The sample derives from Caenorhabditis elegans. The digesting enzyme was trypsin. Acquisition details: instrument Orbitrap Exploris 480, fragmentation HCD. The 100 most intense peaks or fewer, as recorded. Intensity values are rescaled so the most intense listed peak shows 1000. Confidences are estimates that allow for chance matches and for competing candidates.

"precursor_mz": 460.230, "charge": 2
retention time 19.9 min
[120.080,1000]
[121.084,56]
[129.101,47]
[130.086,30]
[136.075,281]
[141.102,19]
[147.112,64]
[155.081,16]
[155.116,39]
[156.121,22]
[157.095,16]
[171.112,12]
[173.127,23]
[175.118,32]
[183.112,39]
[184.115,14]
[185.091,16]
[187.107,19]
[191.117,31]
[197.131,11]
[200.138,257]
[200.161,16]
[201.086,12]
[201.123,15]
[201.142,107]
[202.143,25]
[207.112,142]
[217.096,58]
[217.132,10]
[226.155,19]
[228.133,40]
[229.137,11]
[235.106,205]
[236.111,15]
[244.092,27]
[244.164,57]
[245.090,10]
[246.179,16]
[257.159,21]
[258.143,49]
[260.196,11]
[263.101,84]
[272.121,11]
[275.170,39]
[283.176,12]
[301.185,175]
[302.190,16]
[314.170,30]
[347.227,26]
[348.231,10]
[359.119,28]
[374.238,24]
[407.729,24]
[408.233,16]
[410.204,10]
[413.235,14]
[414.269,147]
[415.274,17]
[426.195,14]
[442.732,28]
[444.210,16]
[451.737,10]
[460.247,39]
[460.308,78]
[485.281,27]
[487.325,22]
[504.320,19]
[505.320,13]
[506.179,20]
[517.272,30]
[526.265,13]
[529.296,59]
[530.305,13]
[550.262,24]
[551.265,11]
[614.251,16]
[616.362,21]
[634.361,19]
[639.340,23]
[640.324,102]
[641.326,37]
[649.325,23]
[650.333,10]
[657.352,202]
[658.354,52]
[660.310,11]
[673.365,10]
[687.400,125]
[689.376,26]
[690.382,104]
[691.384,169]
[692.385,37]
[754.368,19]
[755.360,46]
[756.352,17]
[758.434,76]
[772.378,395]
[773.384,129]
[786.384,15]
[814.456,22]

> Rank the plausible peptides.
FDQDIGPK - 0.99

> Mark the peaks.
120.080 immonium F; 121.084 immonium F iso1; 129.101 y1-H2O; 130.086 y1-NH3; 147.112 y1; 155.081 int. GP; 171.112 int. IG; 226.155 y2-H2O; 235.106 a2; 236.111 a2 iso1; 244.092 int. DQ; 244.164 y2; 245.090 b2-H2O; 263.101 b2; 283.176 y3-H2O; 301.185 y3; 302.190 y3 iso1; 359.119 int. DQD; 414.269 y4; 415.274 y4 iso1; 506.179 b4; 529.296 y5; 639.340 y6-H2O; 640.324 y6-NH3; 641.326 y6-NH3 iso1; 657.352 y6; 658.354 y6 iso1; 754.368 y7-H2O; 772.378 y7; 773.384 y7 iso1